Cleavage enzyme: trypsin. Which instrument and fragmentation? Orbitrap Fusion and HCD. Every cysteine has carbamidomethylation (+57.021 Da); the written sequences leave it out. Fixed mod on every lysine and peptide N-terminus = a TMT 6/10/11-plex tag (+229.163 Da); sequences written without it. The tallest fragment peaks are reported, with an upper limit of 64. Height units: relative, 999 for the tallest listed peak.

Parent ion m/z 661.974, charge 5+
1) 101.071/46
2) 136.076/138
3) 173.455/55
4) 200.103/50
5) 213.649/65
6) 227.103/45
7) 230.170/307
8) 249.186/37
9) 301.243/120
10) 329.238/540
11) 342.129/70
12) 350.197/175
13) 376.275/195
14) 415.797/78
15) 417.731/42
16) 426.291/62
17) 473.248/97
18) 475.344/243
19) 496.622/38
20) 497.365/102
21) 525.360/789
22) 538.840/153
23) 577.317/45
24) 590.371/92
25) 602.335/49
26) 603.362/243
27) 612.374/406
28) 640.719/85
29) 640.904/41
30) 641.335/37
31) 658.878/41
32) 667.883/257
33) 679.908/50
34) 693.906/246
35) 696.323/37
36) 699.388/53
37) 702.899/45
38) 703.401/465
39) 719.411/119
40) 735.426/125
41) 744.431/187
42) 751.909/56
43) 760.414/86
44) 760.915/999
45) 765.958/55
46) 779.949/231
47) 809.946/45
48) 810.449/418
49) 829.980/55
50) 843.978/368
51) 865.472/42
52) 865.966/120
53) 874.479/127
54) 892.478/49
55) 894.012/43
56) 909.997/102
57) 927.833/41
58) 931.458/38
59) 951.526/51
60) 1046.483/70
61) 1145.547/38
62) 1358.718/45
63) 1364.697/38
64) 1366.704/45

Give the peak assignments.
{"y1": 376.275, "y2": 475.344, "y3": 590.371, "y4": 719.411, "y5 2+": 538.840, "y6 2+": 603.362, "y7 2+": 667.883, "y8 2+": 703.401, "y9 2+": 760.915, "y10 2+": 810.449, "y11 2+": 874.479, "y12 2+": 909.997, "y18 3+": 927.833, "b1": 329.238, "b2": 426.291, "b3": 525.360, "b7 2+": 612.374, "b8 2+": 693.906, "b9 2+": 744.431, "b10 2+": 779.949, "b11 2+": 843.978, "y7-H2O 2+": 658.878, "y9-H2O 2+": 751.909, "y11-H2O 2+": 865.472, "y11-NH3 2+": 865.966, "b9-H2O 2+": 735.426, "a1": 301.243, "a3": 497.365, "int AQ": 200.103, "int PE": 227.103, "int PED": 342.129, "int EDK": 602.335, "int PEDK": 699.388, "immonium Q": 101.071, "immonium Y": 136.076, "tag ion": 230.170}

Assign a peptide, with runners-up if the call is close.
VPVPEDKYTAQVDAEEKEDVK
Conf.: almost certain, 99%

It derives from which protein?
ATP synthase peripheral stalk subunit d, mitochondrial (ATP5PD, O75947), residues 79 to 99.

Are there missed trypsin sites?
2: after K7 and K17.

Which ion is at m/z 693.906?
The peak at m/z 693.906 is assigned to b8 2+, which represents the first 8 residues (VPVPEDKY), charge 2+.

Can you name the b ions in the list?
b1, b2, b3, b7, b8, b9, b10 and b11.